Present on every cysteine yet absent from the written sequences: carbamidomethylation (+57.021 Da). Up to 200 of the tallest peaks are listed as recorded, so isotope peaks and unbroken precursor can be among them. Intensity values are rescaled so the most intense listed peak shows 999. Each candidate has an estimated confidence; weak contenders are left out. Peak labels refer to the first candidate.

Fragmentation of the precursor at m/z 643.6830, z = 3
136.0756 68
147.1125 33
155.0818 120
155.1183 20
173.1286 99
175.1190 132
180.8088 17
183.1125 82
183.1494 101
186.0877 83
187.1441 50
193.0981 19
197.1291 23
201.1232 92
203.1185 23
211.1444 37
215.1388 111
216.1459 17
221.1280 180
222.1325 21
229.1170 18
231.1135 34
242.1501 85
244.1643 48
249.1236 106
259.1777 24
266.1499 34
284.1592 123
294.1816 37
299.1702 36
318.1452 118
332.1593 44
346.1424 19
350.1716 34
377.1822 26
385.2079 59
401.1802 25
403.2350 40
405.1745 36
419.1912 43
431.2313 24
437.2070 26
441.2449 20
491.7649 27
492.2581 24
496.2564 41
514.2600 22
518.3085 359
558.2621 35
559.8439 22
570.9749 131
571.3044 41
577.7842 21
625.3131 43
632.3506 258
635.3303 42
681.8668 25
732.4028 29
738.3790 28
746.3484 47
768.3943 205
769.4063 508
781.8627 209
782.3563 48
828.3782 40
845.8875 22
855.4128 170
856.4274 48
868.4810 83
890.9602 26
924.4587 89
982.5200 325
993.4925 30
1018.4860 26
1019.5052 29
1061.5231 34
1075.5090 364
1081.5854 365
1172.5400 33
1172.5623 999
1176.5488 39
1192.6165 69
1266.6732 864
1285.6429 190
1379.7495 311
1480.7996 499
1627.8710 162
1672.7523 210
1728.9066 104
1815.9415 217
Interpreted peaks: a2 (173.1286); y1 (175.1190); b2-H2O (183.1125); int(GQ) (186.0877); int(TL-CO) (187.1441); int(TL-H2O) (197.1291); b2 (201.1232); int(TL) (215.1388); int(TF-CO) (221.1280); int(TF-CO) iso1 (222.1325); int(TF-H2O) (231.1135); int(TF) (249.1236); b3-H2O (284.1592); int(LGQ) (299.1702); int(TFT-H2O) (332.1593); int(TFT) (350.1716); y6^2 (385.2079); b4-H2O (431.2313); int(QVNV) (441.2449); y8^2 (491.7649); y4 (518.3085); y5 (632.3506); y12-NH3^2 (681.8668); y6 (769.4063); y7 (868.4810); y8 (982.5200); y9 (1081.5854); y10-NH3 (1192.6165); y11 (1266.6732); y12 (1379.7495); y13 (1480.7996); y14 (1627.8710); y15 (1728.9066); y16 (1815.9415)
Peptide: ISTFTLGQVNVHNPFVR (high)
Formula: C88H137N25O24
Calculated monoisotopic mass: 1928.0268 Da
Mass error: +0.2 ppm
Share of listed intensity explained: 56%
Bonds covered: 13 of 16
Species: Nematostella vectensis
Residues whose order the peaks leave open: G7-Q8, P14-V16

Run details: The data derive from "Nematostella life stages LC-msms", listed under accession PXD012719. The sample derives from Nematostella vectensis. Peptides were generated by digestion with trypsin. MS/MS acquired on Q Exactive. Fragment m/z values are singly charged equivalents where a charge could be assigned, and as recorded otherwise.